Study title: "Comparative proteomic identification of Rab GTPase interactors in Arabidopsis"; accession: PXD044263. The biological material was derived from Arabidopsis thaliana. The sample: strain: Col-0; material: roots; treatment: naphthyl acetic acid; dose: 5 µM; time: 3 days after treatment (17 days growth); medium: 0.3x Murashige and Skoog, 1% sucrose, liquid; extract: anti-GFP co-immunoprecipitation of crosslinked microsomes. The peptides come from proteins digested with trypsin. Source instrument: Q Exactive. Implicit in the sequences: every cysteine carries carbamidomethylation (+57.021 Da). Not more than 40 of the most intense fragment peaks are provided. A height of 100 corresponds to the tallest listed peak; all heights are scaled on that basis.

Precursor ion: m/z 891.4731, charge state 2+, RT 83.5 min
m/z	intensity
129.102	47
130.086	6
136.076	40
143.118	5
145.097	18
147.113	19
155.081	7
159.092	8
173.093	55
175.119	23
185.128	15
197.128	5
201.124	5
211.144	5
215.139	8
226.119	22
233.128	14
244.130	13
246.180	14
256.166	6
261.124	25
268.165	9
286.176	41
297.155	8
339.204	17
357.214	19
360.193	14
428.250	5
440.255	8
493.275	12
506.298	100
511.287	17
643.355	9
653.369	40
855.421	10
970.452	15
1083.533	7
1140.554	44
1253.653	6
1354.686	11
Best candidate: TALAATIGIDSDFPYVK
Probability correct: 99%
PTMs: none; Elemental formula: C82H128N18O26; Calculated monoisotopic mass: 1780.9247 Da; Mass error: +3.9 ppm; Share of listed intensity explained: 89%; Order not fixed by the main ion series: T1-A2, S11-D12, P14-Y15
Peaks accounted for:
129.102	47	y1-H2O
130.086	6	y1-NH3
136.076	40	imm Y
143.118	5	?
145.097	18	a2
147.113	19	y1
155.081	7	b2-H2O
159.092	8	?
173.093	55	b2
175.119	23	?
185.128	15	AL internal
197.128	5	TI-H2O internal
201.124	5	?
211.144	5	?
215.139	8	TI internal
226.119	22	AAT-H2O internal
233.128	14	PY-CO internal
244.130	13	AAT internal
246.180	14	y2
256.166	6	ALA internal
261.124	25	PY internal
268.165	9	b3-H2O
286.176	41	b3
297.155	8	?
339.204	17	b4-H2O
357.214	19	b4
360.193	14	PYV internal
428.250	5	b5
440.255	8	?
493.275	12	?
506.298	100	y4
511.287	17	b6-H2O
643.355	9	?
653.369	40	y5
855.421	10	y7
970.452	15	y8
1083.533	7	y9
1140.554	44	y10
1253.653	6	y11
1354.686	11	y12